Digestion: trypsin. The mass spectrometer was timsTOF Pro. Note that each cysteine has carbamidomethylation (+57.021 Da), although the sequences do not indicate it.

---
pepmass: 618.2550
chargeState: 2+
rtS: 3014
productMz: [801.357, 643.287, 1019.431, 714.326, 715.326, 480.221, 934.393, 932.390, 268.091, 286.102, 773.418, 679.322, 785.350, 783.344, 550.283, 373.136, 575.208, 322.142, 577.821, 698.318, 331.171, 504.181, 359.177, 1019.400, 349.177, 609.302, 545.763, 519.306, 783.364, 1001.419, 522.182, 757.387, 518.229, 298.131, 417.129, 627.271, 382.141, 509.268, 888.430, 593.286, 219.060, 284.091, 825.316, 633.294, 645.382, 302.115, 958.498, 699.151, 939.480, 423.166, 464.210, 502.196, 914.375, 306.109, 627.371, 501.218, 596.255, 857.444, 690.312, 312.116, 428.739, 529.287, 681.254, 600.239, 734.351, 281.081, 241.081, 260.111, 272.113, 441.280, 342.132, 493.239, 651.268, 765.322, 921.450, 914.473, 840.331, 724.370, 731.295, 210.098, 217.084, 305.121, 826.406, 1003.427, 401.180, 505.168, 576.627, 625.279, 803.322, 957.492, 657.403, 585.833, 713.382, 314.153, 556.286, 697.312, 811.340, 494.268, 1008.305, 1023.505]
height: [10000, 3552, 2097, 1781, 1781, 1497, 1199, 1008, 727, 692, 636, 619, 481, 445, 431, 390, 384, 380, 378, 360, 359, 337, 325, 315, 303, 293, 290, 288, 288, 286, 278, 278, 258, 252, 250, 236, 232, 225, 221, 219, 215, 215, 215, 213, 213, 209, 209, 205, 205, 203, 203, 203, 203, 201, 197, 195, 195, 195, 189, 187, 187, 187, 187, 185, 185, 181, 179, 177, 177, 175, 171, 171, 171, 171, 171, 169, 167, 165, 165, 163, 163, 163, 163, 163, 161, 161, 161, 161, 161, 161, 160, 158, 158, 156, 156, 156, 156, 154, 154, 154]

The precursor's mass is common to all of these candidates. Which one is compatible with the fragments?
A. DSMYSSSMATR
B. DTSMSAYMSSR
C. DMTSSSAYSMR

B
b and y ions with a match: 0 for A, 11 for B and 5 for C.

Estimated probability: 0.99
Fragment matches: b2 at 217.08, b3-H2O at 286.10, internal-SMS at 306.11, y5++ at 322.14, y3-H2O at 331.17, y3 at 349.18, internal-YMS at 382.14, y7++ at 401.18, y4 at 480.22, y9-H2O++ at 501.22, b5-H2O at 504.18, b5 at 522.18, b6-H2O at 575.21, y5-H2O at 625.28, y5 at 643.29, y6 at 714.33, y7-H2O at 783.34, y7 at 801.36, y8-H2O at 914.38, y8 at 932.39, y9-H2O at 1001.42, y9 at 1019.43